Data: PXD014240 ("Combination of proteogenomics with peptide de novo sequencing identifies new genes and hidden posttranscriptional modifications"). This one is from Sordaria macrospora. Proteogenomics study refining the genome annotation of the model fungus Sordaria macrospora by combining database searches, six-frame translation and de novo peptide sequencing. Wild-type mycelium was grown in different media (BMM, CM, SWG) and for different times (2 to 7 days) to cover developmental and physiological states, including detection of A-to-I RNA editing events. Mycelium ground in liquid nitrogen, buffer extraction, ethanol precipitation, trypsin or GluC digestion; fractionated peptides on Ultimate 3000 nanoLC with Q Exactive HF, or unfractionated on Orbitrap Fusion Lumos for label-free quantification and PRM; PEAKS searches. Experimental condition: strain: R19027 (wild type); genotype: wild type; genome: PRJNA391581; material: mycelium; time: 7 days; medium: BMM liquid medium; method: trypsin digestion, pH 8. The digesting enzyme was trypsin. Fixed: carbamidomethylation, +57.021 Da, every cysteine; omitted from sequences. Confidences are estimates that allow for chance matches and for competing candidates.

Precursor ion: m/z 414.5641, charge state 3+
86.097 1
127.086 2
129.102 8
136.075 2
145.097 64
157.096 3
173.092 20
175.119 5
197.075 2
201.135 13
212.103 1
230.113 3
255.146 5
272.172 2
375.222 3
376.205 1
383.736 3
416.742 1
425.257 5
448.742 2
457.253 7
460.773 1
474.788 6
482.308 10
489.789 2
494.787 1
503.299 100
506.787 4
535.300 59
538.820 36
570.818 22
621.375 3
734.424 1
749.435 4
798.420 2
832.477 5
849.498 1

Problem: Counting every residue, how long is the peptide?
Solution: 11 residues.

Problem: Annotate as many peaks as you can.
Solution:
immonium L/I: 86.097
int. GV-CO: 129.102
a2: 145.097
int. GV: 157.096
b2: 173.092
y1: 175.119
b3-H2O: 212.103
b3: 230.113
y2-NH3: 255.146
y2: 272.172
y6-NH3²⁺: 375.222
y6²⁺: 383.736
y7-CH4SO²⁺: 425.257
y7-NH3²⁺: 448.742
y7²⁺: 457.253
y8-CH4SO²⁺: 474.788
y4: 482.308
y9-CH4SO²⁺: 503.299
y8²⁺: 506.787
y9²⁺: 535.300
y10-CH4SO²⁺: 538.820
y10²⁺: 570.818
y6-NH3: 749.435

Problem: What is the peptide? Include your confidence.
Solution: TAGVM[Oxidation]QRPLPR (prob. 99%)